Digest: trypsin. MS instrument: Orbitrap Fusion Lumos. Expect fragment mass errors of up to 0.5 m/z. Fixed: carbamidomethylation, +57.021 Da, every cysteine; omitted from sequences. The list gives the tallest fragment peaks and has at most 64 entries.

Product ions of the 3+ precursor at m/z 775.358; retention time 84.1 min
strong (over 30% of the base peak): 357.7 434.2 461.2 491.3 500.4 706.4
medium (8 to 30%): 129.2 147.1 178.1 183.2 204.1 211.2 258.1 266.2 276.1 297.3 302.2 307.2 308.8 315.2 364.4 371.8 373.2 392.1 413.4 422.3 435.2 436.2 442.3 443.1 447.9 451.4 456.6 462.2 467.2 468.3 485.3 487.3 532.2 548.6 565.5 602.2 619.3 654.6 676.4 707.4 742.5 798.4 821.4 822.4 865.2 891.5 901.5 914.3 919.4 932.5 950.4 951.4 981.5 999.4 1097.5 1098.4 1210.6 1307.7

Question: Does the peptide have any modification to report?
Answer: Yes, this peptide has phosphorylation on S3.

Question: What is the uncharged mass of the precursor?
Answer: 2323.052 Da, obtained as 3 × (m/z − 1.00728).

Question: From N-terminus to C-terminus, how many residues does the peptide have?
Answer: Peptide length = 21 residues.

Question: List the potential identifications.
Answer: {"RAS[+79.9663]HPLTSSPLFEDSGTPCGK": 0.95}

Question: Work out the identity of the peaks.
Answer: 461.2 y_4 | 434.2 b_4-H3PO4 | 706.4 y_7 | 500.4 b_9-H2O++ | 1097.5 y_10 | 821.4 y_8 | 129.2 a_1 | 950.4 y_9 | 462.2 y_4 iso1 | 619.3 y_6 | 1098.4 y_10 iso1 | 1307.7 y_12 | 371.8 b_6++ | 315.2 b_5++ | 435.2 b_4-H3PO4 iso1 | 373.2 b_7-H3PO4++ | 951.4 y_9 iso1 | 565.5 b_11-H3PO4++ | 297.3 b_3-H3PO4 | 422.3 b_7++ | 532.2 b_4 | 822.4 y_8 iso1 | 147.1 y_1 | 1210.6 y_11 | 266.2 b_5-H3PO4++ | 654.6 y_12++ or b_18+++ | 204.1 y_2 | 707.4 y_7 iso1

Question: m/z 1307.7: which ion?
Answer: Ion: y_12. m/z: 1307.7. Corresponds to the last 12 residues (PLFEDSGTPCGK), charge 1+.